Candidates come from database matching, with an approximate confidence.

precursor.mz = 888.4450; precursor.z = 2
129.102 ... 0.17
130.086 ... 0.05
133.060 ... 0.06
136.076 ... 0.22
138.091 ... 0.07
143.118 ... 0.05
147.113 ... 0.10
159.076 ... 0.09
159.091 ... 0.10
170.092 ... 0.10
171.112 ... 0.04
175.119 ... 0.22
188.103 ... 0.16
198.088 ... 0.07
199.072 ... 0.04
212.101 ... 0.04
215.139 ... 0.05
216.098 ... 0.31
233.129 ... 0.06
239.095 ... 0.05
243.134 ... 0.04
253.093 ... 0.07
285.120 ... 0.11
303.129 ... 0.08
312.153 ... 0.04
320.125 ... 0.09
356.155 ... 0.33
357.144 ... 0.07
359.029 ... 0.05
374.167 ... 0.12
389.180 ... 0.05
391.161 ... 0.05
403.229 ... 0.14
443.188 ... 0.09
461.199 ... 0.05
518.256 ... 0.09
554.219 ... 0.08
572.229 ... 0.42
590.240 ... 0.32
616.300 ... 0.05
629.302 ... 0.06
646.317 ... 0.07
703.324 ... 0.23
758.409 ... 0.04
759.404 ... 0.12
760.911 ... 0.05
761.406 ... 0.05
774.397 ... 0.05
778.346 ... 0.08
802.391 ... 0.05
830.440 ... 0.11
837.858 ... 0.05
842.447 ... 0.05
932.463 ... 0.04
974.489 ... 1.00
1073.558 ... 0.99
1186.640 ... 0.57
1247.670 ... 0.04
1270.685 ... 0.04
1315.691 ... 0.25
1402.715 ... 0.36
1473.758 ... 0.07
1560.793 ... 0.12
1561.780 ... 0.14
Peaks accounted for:
* 974.489 = y(9)
* 1073.558 = y(10)
* 1186.640 = y(11)
* 572.229 = b(6)-H2O
* 1402.715 = y(13)
* 356.155 = b(4)-H2O
* 590.240 = b(6)
* 216.098 = b(2)
* 1315.691 = y(12)
* 703.324 = b(7)
* 175.119 = y(1)
* 188.103 = a(2)
* 403.229 = y(3)
* 759.404 = y(6)
* 1560.793 = y(15)
* 374.167 = b(4)
* 285.120 = b(3)-H2O
* 830.440 = y(7)
* 159.076 = internal-AS
* 518.256 = y(4)
* 443.188 = b(5)-H2O
* 303.129 = b(3)
* 198.088 = b(2)-H2O
* 646.317 = y(5)
* 1473.758 = y(14)
* 215.139 = internal-EI-CO
* 461.199 = b(5)
* 774.397 = a(8)
* 802.391 = b(8)
* 243.134 = internal-EI
Match: (cam)-SASASEIVSGALQDLDR
How sure: moderate, 70%
Runners-up: n/a

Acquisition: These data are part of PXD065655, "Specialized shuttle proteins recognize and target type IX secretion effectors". The origin of the sample is Flavobacterium johnsoniae. Recorded for this sample: strain: CJ1827 (streptomycin-resistant derivative of ATCC 17061); material: cell lysate; medium: Casitone Yeast Extract (CYE); extract: anti-GFP co-immunoprecipitation after DSSO cross-linking. Protease for the digest: trypsin. Tandem mass spectra were obtained on Q Exactive Plus. The peak lists were processed by MaxQuant, which moves fragments of known charge to their 1+ m/z.